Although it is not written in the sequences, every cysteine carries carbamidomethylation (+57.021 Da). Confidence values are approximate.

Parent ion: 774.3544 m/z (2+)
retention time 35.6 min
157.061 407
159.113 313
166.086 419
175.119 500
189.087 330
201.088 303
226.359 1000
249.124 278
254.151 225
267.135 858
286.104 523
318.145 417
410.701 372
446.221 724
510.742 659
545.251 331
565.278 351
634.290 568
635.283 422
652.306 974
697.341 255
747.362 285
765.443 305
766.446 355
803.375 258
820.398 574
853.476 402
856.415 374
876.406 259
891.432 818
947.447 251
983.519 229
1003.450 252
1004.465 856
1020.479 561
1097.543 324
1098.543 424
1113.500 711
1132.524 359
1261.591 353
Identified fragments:
- 166.086: y1
- 189.087: internal ST
- 201.088: internal AE
- 249.124: y2-H2O
- 267.135: y2
- 410.701: b8++
- 446.221: b9++
- 510.742: b10++
- 545.251: b11-H2O++
- 565.278: b5
- 634.290: b6-H2O
- 635.283: b6-NH3
- 652.306: b6
- 803.375: b8-NH3
- 820.398: b8
- 891.432: b9
- 1003.450: b10-NH3
- 1020.479: b10
Ranked matches:
1. QAHDLSPAAESSSTF: confident
Mods: none
Formula: C65H98N18O26
Error: +2.8 ppm
Explained intensity: 50%
Bond coverage: 7 of 14
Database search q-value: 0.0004
Source protein: Supervillin (SVIL, O95425)
Residues: 216-230
Species: Homo sapiens
Cleavage: one end was not made by the enzyme
Residues the ladder does not order: Q1-L5, P7-A8

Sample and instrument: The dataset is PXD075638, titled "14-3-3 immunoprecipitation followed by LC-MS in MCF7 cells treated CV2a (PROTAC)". Derived from Homo sapiens. For digestion, trypsin was used. The peptide ions were fragmented by HCD; the mass spectrometer was Orbitrap Exploris 480.